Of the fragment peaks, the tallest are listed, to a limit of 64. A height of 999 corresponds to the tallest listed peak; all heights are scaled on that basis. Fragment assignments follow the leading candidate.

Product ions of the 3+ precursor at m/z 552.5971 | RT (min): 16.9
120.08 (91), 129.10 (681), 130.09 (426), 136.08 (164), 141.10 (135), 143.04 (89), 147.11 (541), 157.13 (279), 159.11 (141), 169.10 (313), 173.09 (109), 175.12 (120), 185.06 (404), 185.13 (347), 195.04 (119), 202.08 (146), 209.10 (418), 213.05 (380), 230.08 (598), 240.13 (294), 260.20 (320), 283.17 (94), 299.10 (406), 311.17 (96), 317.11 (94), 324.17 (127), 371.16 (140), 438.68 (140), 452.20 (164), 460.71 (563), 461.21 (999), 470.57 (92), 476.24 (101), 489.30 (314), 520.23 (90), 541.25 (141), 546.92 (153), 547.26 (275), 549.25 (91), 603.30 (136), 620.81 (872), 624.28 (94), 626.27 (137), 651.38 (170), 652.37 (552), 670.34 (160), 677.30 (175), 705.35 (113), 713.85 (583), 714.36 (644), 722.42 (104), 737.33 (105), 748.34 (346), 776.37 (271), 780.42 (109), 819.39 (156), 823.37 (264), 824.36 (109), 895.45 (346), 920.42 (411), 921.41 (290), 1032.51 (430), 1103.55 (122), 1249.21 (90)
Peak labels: y1-H2O 129.10, y1-NH3 130.09, imm Y 136.08, y1 147.11, a2 202.08, internal HA 209.10, b2-NH3 213.05, b2 230.08, y2 260.20, b3-H2O 299.10, b3 317.11, internal SVH 324.17, b8++ 438.68, y12+++ 476.24, y4 489.30, p-NH3+++ 546.92, y10++ 620.81, b6 624.28, y5 652.37, y11++ 670.34, y12-NH3++ 705.35, y12++ 713.85, y12++ isotope 714.36, y6 780.42, y7 895.45, y8 1032.51, y9 1103.55
Peptide matches: {"DNSVHAHDQYTQLK": 0.99}
Monoisotopic mass: 1654.7699 Da
Mass error: -0.3 ppm
Matched intensity: 53%
Neutral mass: 1654.769 Da
Order not shown by the fragments: D1-N2, T11-Q12

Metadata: Organism of origin: Paracoccus denitrificans SD1. Conditions of this sample: material: cells. Digestion of the proteins employed trypsin. The measurements used Orbitrap Exploris 480 as the mass spectrometer and HCD for fragmentation.